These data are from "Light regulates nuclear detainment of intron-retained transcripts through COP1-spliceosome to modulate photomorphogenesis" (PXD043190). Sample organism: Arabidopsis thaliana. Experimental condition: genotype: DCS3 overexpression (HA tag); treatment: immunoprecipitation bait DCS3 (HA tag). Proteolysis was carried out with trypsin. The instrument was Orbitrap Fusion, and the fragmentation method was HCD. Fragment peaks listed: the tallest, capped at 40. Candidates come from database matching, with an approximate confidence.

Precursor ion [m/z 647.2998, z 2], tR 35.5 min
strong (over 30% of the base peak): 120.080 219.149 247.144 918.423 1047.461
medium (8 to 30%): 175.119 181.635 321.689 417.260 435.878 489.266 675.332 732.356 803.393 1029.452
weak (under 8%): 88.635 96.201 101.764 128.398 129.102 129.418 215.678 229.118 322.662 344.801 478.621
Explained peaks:
| m/z | ion |
|---|---|
| 489.266 | y4+ |
| 675.332 | y6+ |
| 732.356 | y7+ |
| 803.393 | y8+ |
| 918.423 | y9+ |
| 1047.461 | y10+ |
| 247.144 | b2+ |
| 129.102 | y1-H2O+ |
| 1029.452 | y10-H2O+ |
| 219.149 | a2+ |
| 229.118 | int VE |
| 120.080 | immonium F |
Leading candidate: FVEDAGGENIDK
Match probability: 99%
Modifications: none
Formula: C55H84N14O22
Theoretical neutral mass: 1292.5885 Da
Precursor mass error: -2.6 ppm
Matched intensity: 78%
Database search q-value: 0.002
Residues the ladder does not order: F1-V2, G7-E8, N9-K12